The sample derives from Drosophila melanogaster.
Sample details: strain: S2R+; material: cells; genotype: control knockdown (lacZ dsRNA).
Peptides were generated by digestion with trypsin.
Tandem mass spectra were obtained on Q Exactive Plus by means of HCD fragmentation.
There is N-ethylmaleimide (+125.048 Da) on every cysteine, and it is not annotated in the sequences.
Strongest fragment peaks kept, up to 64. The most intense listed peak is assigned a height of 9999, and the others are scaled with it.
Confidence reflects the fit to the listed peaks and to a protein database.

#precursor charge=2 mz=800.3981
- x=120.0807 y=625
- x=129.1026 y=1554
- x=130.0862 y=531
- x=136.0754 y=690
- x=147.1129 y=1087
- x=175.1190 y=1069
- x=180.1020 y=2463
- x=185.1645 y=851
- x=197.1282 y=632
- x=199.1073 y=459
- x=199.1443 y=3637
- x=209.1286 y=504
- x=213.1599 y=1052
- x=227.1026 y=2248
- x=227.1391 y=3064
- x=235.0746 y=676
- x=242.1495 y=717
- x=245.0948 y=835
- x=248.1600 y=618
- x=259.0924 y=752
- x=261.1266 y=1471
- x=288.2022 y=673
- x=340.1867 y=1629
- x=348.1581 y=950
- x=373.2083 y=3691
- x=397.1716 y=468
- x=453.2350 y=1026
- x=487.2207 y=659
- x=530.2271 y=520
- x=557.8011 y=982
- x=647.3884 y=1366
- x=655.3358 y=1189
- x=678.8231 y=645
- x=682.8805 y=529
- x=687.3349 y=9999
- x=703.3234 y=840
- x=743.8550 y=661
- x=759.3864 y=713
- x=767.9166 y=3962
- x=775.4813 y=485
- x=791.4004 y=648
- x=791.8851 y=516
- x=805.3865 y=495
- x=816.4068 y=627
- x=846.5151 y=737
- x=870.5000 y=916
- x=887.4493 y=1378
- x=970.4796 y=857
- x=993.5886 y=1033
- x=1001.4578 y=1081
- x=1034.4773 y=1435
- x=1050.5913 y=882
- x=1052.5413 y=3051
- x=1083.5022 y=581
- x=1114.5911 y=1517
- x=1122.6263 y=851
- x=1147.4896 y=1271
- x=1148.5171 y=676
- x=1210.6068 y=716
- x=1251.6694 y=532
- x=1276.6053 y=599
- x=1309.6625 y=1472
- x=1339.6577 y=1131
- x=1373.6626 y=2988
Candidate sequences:
- (+26)-LSPELM(ox)ALNTDPEK - moderate, 70%
Assigned peaks:
  129.1026 y1-H2O
  130.0862 y1-NH3
  147.1129 y1
  199.1073 int. PE-CO
  199.1443 a2
  209.1286 b2-H2O
  227.1026 int. PE
  227.1391 b2
  261.1266 int. LM(ox)
  340.1867 int. PEL
  373.2083 y3
  453.2350 b4
  487.2207 int. PELM(ox)
  655.3358 y12-CH4SO++
  678.8231 y12-NH3++
  687.3349 y12++
  703.3234 y6
  791.4004 parent-H2O++
  791.8851 parent-NH3++
  816.4068 y7
  887.4493 y8
  970.4796 y9-CH4SO
  1034.4773 y9
  1276.6053 y11
  1309.6625 y12-CH4SO
  1373.6626 y12